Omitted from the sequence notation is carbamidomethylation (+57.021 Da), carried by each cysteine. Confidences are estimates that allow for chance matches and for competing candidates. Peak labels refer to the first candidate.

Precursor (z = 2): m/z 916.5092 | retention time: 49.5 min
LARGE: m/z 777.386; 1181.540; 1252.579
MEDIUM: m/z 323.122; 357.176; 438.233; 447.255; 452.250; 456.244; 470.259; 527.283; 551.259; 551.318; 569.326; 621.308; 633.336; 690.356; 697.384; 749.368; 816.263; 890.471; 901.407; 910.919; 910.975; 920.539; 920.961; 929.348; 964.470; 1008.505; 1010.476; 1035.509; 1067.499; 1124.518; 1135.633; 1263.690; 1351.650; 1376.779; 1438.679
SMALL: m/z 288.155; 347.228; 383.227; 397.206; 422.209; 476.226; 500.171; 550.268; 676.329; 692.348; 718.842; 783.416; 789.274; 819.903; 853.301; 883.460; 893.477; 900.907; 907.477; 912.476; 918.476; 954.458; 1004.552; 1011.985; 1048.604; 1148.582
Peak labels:
  920.539 y(8)
  1263.690 y(11)
  1135.633 y(10)
  551.318 b(5)-H2O
  569.326 b(5)
  456.244 b(4)
  357.176 b(3)
  697.384 b(6)
  438.233 b(4)-H2O
  1376.779 y(12)
  912.476 b(8)
  397.206 y(3)
  1048.604 y(9)
Likeliest peptide: VEQVLQSQPSLIISYK
ID confidence: 90%
Formula: C83H138N20O26; Calculated mass: 1831.0091 Da; Error: -2.9 ppm; Cleavages seen: 7 of 15; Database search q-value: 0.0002; Observed mass: 1831.004 Da; Residues whose order the peaks leave open: V1-Q3, P9-I13, S14-K16

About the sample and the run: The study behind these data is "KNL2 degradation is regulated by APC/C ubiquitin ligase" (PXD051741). Sample organism: Arabidopsis thaliana. Proteins were digested with trypsin. Note that the instrument was maXis.